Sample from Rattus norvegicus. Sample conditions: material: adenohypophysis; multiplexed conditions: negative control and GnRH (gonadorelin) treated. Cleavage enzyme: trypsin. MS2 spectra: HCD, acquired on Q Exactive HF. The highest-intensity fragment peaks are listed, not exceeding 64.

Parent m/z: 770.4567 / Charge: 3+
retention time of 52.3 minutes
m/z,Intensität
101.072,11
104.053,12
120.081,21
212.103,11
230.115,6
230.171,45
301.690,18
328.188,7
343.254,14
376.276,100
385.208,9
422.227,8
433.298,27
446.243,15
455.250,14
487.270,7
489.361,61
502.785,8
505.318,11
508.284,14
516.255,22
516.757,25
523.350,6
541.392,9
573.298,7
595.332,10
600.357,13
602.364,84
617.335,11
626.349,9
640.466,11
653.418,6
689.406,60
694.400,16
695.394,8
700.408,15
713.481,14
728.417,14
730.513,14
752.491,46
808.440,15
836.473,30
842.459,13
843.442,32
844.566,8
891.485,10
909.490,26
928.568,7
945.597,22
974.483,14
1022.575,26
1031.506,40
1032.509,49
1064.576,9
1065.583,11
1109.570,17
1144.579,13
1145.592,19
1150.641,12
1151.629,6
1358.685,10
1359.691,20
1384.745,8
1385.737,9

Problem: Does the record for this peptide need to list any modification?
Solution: Yes, the peptide has a TMT 6/10/11-plex tag on the N-terminus and a TMT 6/10/11-plex tag on K16.

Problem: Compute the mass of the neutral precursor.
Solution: Result 2308.348 Da; calc: (m/z − 1.00728) × 3.

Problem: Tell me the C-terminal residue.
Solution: That is lysine (K).

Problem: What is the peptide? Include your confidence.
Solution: [TMT6plex]-TYTVNTLQTLTNQLLK[TMT6plex] - 99%

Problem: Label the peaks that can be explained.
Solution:
376.276,y1
489.361,y2
230.171,cleaved tag
909.490,b6
1022.575,b7
945.597,y6
694.400,b4
808.440,b5
713.481,y4-NH3
730.513,y4
1150.641,b8
101.072,immonium Q
595.332,b3
891.485,b6-H2O
928.568,y6-NH3
Likely interfering peptide: [TMT6plex]-EQLQDMGLVDLFSPEK[TMT6plex] [z=3] - b2 487.270, y2 505.318, b3 600.357, y4 689.406, b4 728.417, y5 836.473, b5 843.442, b6 974.483, b7 1031.506, b10 1358.685